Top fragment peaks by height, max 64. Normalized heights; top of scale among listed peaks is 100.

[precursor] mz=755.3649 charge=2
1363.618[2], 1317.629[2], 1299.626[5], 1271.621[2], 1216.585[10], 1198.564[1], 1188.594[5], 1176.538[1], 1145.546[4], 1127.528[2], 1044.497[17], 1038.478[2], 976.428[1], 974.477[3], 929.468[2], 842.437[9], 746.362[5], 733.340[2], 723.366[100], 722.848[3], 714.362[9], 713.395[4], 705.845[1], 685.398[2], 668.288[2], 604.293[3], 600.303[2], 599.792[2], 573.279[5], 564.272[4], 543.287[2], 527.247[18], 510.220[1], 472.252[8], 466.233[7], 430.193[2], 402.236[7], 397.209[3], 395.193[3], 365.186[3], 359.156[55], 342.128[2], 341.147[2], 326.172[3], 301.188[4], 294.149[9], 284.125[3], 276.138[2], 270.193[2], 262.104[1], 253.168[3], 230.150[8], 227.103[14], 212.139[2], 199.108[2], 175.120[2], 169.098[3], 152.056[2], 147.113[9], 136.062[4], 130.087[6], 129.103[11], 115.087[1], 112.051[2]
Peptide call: LRSDAGLESDTAM[Oxidation]K - near certain, 99%
Modifications: oxidation on M13; Error: +0.8 ppm; Backbone bonds with an ion: 10 of 13; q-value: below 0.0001; Protein match: Nucleolar RNA helicase 2 (DDX21, Q9NR30); Species: Homo sapiens; Neutral mass: 1508.715 Da; Residues the ladder does not order: L1-R2, S3-D4, G6-L7
Matched peaks: y1-H2O at 129.10, y1-NH3 at 130.09, y1 at 147.11, y2-CH4SO at 230.15, b2-NH3 at 253.17, b2 at 270.19, y2-H2O at 276.14, y2 at 294.15, y3-CH4SO at 301.19, y3 at 365.19, y4-CH4SO at 402.24, y4 at 466.23, b4 at 472.25, b5 at 543.29, b11-H2O++ at 564.27, b11++ at 573.28, b12-H2O++ at 599.79, y6-CH4SO at 604.29, y6 at 668.29, a7 at 685.40, b7 at 713.40, precursor-CH4SO++ at 723.37, y7-CH4SO at 733.34, precursor-H2O++ at 746.36, b8 at 842.44, b9 at 929.47, y10-CH4SO at 974.48, y10 at 1038.48, b10 at 1044.50, b11-H2O at 1127.53, b11 at 1145.55, y12-CH4SO at 1176.54, a12 at 1188.59, b12-H2O at 1198.56, b12 at 1216.59, b13-CH4SO at 1299.63, b13 at 1363.62

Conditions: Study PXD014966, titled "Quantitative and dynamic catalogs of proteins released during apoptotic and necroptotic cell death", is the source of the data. Biological source: Homo sapiens. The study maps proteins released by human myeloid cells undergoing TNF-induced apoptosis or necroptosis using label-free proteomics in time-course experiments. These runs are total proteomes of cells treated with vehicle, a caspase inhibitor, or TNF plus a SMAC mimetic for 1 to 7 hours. The sample: treatment: vehicle (DMSO); time: 7 h; method: label-free. Protease used: trypsin. The method of fragmentation was HCD.